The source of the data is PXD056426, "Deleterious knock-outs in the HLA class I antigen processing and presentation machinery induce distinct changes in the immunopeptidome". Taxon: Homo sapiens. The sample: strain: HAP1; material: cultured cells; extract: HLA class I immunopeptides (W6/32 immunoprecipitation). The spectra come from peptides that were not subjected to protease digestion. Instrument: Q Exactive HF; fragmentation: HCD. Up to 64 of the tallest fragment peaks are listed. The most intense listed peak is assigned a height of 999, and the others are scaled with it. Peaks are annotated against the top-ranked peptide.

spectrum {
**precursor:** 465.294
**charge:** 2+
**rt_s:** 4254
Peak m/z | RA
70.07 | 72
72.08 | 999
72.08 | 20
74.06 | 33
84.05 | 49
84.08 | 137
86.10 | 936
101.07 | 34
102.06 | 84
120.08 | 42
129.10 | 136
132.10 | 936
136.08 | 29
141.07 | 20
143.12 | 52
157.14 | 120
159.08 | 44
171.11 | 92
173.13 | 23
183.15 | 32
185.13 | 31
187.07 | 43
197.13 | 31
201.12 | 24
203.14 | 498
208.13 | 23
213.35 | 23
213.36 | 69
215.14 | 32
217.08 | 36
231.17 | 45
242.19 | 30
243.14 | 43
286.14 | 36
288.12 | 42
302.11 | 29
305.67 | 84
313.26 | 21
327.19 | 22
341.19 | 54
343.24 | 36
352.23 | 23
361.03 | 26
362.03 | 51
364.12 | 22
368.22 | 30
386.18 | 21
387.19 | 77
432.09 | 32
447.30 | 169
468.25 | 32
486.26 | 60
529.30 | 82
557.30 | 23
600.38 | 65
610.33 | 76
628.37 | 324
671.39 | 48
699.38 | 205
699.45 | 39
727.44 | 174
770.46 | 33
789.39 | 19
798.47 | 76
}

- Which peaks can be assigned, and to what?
  imm. V (72.08), imm. L/I (86.10), y1 (132.10), y2 (203.14), b6 (628.37), b7 (727.44), imm. K-NH3 (84.08), int VA (171.11), imm. E (102.06), b5 (529.30), int TGEV (387.19), a6 (600.38), int VA-CO (143.12), imm. E-H2O (84.05), int TG (159.08), int GE (187.07), int TGE (288.12), a7 (699.45), b3 (343.24), int GEV (286.14), imm. T (74.06), int LT (215.14), int LT-H2O (197.13), y2-H2O (185.13), b2 (242.19), int TG-H2O (141.07)

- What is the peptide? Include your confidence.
  KLTGEVVAL
Probability: 99%

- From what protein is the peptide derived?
  Cyclin-dependent kinase 2 (CDK2, P24941), residues 24 to 32.

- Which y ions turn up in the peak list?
  y1 and y2.

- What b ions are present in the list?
  b2, b3, b5, b6 and b7.